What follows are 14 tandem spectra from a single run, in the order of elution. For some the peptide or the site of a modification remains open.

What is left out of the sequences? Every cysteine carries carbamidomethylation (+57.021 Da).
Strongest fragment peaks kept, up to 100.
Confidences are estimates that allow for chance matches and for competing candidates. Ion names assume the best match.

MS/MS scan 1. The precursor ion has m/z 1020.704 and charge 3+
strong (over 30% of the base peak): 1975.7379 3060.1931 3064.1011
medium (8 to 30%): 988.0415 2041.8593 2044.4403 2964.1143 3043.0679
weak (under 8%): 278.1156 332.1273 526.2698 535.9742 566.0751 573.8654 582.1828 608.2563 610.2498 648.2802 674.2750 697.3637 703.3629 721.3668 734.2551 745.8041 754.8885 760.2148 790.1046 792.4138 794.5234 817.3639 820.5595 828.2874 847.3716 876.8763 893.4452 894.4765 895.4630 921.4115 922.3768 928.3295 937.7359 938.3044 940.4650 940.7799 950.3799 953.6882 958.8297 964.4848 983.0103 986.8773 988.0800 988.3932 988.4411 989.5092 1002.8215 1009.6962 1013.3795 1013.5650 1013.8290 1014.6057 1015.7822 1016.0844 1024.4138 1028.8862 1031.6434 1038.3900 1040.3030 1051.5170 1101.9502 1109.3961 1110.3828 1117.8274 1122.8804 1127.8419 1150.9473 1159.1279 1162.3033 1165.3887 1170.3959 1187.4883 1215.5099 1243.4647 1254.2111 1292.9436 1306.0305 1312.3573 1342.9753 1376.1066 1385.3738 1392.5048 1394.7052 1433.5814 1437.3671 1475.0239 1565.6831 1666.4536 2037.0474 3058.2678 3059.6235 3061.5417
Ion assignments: 526.2698 is y10^2, 703.3629 is y6-H2O, 721.3668 is y6, 760.2148 is b6, 792.4138 is y7, 876.8763 is y16^2, 893.4452 is y8, 964.4848 is y9, 988.0415 is p-H3PO4^3, 1040.3030 is b17-NH3^2, 1051.5170 is y10, 1101.9502 is y20-H3PO4^2, 1150.9473 is y20^2, 1243.4647 is y22-NH3^2, 1437.3671 is b11, 1666.4536 is b13
Plausible peptides:
- NY[Phospho]AESDHS[Phospho]EDEDNDNNSATAEESTKK (confidence 50%)
- NYAES[Phospho]DHS[Phospho]EDEDNDNNSATAEESTKK (confidence 40%)

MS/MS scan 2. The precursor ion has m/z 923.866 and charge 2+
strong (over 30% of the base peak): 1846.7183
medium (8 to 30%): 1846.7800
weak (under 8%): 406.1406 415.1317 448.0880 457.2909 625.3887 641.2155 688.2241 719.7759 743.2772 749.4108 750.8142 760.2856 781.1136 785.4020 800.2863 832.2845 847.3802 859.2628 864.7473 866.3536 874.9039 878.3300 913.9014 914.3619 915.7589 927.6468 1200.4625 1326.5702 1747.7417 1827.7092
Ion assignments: 406.1406 is b4, 457.2909 is y4, 1326.5702 is y11, 1846.7183 is p
Plausible peptides:
- STCGDSEVEEES[Phospho]PGKR (confidence 55%)
- none of these (confidence 45%)

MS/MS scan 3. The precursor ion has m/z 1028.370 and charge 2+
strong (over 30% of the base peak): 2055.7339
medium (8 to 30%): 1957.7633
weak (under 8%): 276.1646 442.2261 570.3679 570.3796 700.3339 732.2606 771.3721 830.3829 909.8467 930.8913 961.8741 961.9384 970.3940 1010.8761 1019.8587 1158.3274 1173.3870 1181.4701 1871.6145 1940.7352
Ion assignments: 442.2261 is b4, 1019.8587 is p-NH3^2, 1871.6145 is y15, 2055.7339 is p
Plausible peptides:
- ALEQQEAES[Phospho]DSS[Phospho]DTEEK (confidence 15%)
- ALEQQEAESDS[Phospho]S[Phospho]DTEEK (confidence 10%)
- ALEQQEAES[Phospho]DS[Phospho]SDTEEK (confidence 10%)
- ALEQQEAES[Phospho]DSSDT[Phospho]EEK (confidence 10%)
- none of these (confidence 55%)

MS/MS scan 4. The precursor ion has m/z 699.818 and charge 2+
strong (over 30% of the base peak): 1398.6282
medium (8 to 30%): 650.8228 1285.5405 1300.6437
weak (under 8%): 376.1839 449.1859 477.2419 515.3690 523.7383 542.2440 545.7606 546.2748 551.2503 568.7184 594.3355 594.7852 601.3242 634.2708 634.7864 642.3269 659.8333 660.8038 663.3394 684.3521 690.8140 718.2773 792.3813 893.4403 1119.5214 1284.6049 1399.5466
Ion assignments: 477.2419 is y4, 545.7606 is y10-H3PO4^2, 634.2708 is y11-H2O^2, 650.8228 is p-H3PO4^2, 663.3394 is y6, 690.8140 is p-H2O^2, 718.2773 is b6-H2O, 792.3813 is y7, 893.4403 is y8, 1285.5405 is y11, 1398.6282 is p
Plausible peptides:
- LPS[Phospho]QTESVTSNR (confidence 95%)
Share of listed intensity explained: 75%
Stretches of unproven order: P2-Q4, S7-V8, T9-R12

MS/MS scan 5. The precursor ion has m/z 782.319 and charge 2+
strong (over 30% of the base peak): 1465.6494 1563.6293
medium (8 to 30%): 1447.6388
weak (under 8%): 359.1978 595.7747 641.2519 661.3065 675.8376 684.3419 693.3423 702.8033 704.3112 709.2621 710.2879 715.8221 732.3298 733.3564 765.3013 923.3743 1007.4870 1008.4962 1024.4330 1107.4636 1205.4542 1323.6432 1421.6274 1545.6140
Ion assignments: 595.7747 is y10-H3PO4^2, 641.2519 is y5, 661.3065 is y11-H3PO4^2, 709.2621 is b12^2, 710.2879 is y11^2, 923.3743 is b8, 1007.4870 is y8, 1008.4962 is y8+i, 1024.4330 is b9, 1107.4636 is b10-H3PO4, 1205.4542 is b10, 1563.6293 is p
Plausible peptides:
- SGMNS[Phospho]PLRTT[Phospho]PDK (confidence 85%)
- SGMNS[Phospho]PLRT[Phospho]TPDK (confidence 5%)
Share of listed intensity explained: 60%
Stretches of unproven order: S1-G2, M3-S5, P6-R8, P11-D12

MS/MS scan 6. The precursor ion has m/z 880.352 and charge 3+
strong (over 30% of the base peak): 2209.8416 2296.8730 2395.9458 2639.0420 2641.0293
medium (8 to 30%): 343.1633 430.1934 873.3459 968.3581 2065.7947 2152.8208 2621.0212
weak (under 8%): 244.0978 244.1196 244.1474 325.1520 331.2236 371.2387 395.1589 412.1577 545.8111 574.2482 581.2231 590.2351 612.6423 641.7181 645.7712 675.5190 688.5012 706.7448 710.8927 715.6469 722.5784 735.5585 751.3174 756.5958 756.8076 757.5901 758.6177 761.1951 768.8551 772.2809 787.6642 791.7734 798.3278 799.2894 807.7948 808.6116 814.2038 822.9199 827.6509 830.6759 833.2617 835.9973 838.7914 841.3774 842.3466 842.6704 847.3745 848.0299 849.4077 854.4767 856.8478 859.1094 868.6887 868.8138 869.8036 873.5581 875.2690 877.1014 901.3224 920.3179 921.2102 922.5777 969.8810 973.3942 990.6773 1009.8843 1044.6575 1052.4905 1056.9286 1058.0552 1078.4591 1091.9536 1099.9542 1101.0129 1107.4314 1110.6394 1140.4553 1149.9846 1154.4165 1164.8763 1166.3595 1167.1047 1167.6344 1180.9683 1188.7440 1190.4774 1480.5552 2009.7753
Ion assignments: 325.1520 is b3-H2O, 331.2236 is y2, 343.1633 is b3, 430.1934 is b4, 574.2482 is b6, 2065.7947 is y17, 2152.8208 is y18, 2209.8416 is y19, 2296.8730 is y20, 2395.9458 is y21, 2639.0420 is p
Plausible peptides:
- DQVSGSGANNTEWDTGY[Phospho]DSDERR (confidence 65%)
- DQVSGSGANNTEWDTGYDS[Phospho]DERR (confidence 15%)
- none of these (confidence 20%)

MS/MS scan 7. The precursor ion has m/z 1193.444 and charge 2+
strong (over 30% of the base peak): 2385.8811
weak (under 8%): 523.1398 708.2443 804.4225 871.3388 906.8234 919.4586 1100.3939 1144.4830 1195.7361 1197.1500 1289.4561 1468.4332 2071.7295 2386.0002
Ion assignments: 708.2443 is b5, 804.4225 is y8, 919.4586 is y9, 1100.3939 is y18^2, 2071.7295 is y17, 2385.8811 is p
Plausible peptides:
- WQPDT[Phospho]EEEY[Phospho]EDSSGNVVNK (confidence 90%)
Share of listed intensity explained: 85%
Stretches of unproven order: P3-T5, E6-E10, S12-K19

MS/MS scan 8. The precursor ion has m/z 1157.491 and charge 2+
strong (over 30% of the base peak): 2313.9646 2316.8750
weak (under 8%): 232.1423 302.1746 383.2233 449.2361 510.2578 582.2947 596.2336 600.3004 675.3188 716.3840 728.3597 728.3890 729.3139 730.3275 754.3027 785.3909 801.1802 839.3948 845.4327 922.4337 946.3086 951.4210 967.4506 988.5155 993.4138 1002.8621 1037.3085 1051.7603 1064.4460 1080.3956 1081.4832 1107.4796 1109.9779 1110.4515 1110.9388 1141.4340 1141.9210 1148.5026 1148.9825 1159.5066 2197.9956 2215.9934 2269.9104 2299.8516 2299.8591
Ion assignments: 383.2233 is b4-H2O, 716.3840 is b7, 729.3139 is y6, 845.4327 is b8, 1064.4460 is y19^2, 1080.3956 is y9, 1148.5026 is p-H2O^2, 1148.9825 is p-NH3^2, 2313.9646 is p
Plausible peptides:
- VSITSEVESTSNS[Phospho]PSSSS[Phospho]LQK (confidence 30%)
- VSITSEVESTSNS[Phospho]PSSS[Phospho]SLQK (confidence 20%)
- VSITSEVESTSNS[Phospho]PSS[Phospho]SSLQK (confidence 15%)
- none of these (confidence 35%)

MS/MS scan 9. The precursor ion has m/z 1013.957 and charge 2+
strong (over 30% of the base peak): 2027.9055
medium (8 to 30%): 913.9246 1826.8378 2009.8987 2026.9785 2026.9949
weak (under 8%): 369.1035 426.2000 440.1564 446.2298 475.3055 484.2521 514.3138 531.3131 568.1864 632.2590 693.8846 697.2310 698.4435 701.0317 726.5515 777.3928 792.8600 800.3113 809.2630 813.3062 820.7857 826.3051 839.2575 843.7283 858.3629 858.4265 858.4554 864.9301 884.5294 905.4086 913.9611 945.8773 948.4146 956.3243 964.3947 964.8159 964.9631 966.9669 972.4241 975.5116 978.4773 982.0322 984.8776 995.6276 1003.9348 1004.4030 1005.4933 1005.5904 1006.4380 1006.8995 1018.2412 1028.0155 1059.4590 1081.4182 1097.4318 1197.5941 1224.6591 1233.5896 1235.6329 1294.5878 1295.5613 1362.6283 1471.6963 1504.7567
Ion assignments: 426.2000 is b4, 777.3928 is y7-H3PO4, 792.8600 is y15-NH3^2, 864.9301 is y17-H3PO4^2, 905.4086 is y17-NH3^2, 913.9246 is y17^2, 964.9631 is p-H3PO4^2, 978.4773 is b10, 1826.8378 is y17
Plausible peptides:
- AEPQPLSPASSSYSVSS[Phospho]PR (confidence 20%)
- AEPQPLSPASSSYS[Phospho]VSSPR (confidence 15%)
- AEPQPLSPASSSYSVS[Phospho]SPR (confidence 5%)
- AEPQPLSPASSS[Phospho]YSVSSPR (confidence 5%)
- none of these (confidence 55%)

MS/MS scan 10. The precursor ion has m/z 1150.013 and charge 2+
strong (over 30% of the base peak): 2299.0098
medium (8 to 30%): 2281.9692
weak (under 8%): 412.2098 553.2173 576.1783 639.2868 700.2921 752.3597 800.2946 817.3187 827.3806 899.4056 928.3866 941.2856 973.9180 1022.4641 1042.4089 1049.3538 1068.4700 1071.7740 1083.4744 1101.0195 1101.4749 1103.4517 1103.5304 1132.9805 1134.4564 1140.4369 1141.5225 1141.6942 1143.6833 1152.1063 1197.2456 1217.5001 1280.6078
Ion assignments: 800.2946 is b6-NH3, 817.3187 is b6, 827.3806 is y7, 928.3866 is y16-NH3^2, 1068.4700 is b19-NH3^2, 1083.4744 is y10, 1101.0195 is p-H3PO4^2, 1103.4517 is b9, 1280.6078 is y12-NH3, 2299.0098 is p
Plausible peptides:
- QQVAFY[Phospho]GQTLGQAQAHSQEQ (confidence 60%)
- none of these (confidence 40%)

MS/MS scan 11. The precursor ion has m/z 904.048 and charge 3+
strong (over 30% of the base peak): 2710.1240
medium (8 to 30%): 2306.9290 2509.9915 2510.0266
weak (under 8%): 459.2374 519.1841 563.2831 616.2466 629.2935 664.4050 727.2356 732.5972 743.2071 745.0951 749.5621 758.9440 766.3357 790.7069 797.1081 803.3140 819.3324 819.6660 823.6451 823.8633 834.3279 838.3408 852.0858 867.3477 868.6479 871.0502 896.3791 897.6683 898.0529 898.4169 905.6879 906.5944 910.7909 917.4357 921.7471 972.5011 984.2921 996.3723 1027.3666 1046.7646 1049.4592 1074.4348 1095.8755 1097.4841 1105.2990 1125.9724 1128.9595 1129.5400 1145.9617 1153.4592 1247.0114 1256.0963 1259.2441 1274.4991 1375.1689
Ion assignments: 519.1841 is y3, 563.2831 is b6, 616.2466 is y4, 629.2935 is b12^2, 867.3477 is y6, 898.0529 is p-H2O^3, 996.3723 is y7, 1074.4348 is y16^2, 1153.4592 is y18^2, 1247.0114 is y20-NH3^2, 2509.9915 is y20, 2710.1240 is p
Plausible peptides:
- TVGFGTNNSEHITY[Phospho]LEHNPY[Phospho]EK (confidence 80%)
- TVGFGTNNSEHIT[Phospho]YLEHNPY[Phospho]EK (confidence 10%)
- none of these (confidence 10%)

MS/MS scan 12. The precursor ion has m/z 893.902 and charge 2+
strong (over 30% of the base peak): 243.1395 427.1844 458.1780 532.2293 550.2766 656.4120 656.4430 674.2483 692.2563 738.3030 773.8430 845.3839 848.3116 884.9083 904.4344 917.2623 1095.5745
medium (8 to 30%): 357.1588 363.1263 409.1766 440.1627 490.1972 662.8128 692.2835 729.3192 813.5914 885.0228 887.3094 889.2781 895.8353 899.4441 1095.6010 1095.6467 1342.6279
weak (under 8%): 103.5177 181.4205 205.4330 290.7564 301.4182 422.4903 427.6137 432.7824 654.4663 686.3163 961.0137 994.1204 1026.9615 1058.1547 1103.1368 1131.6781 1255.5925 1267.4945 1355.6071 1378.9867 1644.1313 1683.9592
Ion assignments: 357.1588 is internal-CPV, 427.1844 is b4-H2O, 440.1627 is internal-PVY[Phospho], 532.2293 is b5, 656.4120 is y6, 662.8128 is y11-H2O^2, 674.2483 is b6-H2O, 692.2563 is b6, 729.3192 is y12^2, 884.9083 is p-H2O^2, 899.4441 is y7, 1095.5745 is y9, 1255.5925 is y10, 1342.6279 is y11
Plausible peptides:
- EISDSCPVY[Phospho]PVITAR (confidence 90%)
Share of listed intensity explained: 44%
Stretches of unproven order: E1-S3, P7-V8, P10-R15

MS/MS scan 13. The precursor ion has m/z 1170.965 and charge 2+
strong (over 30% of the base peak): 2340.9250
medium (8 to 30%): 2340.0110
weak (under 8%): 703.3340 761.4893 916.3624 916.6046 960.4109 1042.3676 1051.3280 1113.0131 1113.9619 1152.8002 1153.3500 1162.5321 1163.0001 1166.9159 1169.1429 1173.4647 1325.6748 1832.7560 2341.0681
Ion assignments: 1832.7560 is y15, 2340.9250 is p
Plausible peptides:
- DMFDPHGWSEDS[Phospho]YYEALAK (confidence 20%)
- DMFDPHGWS[Phospho]EDSYYEALAK (confidence 15%)
- DMFDPHGWSEDSY[Phospho]YEALAK (confidence 15%)
- DMFDPHGWSEDSYY[Phospho]EALAK (confidence 10%)
- none of these (confidence 40%)

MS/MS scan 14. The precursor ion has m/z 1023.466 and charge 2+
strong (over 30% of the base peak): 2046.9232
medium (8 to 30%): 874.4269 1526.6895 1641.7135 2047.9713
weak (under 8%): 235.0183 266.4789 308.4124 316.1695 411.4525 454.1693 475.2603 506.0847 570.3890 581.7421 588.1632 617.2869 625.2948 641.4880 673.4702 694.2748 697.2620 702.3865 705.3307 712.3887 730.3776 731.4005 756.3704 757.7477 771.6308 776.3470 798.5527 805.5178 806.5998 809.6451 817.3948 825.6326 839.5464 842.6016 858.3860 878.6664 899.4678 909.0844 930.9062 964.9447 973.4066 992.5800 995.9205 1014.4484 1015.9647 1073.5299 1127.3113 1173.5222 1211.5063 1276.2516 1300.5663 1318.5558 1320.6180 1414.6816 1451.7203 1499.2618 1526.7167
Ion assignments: 316.1695 is b3-H2O, 617.2869 is b6, 702.3865 is a7, 730.3776 is b7, 874.4269 is y8, 973.4066 is b8, 1073.5299 is y10, 1211.5063 is b11-H2O, 1526.6895 is y13, 1641.7135 is y14
Plausible peptides:
- VSFADPIY[Phospho]QAGLADDIDR (confidence 90%)
Share of listed intensity explained: 24%
Stretches of unproven order: V1-A4, Q9-A10, G11-R18

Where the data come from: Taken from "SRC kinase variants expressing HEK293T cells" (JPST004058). The origin of the sample is Homo sapiens. Conditions of this sample: strain: HEK293T; material: cell lysate; extract: TiO2 phosphopeptide enrichment. The sample was digested using trypsin.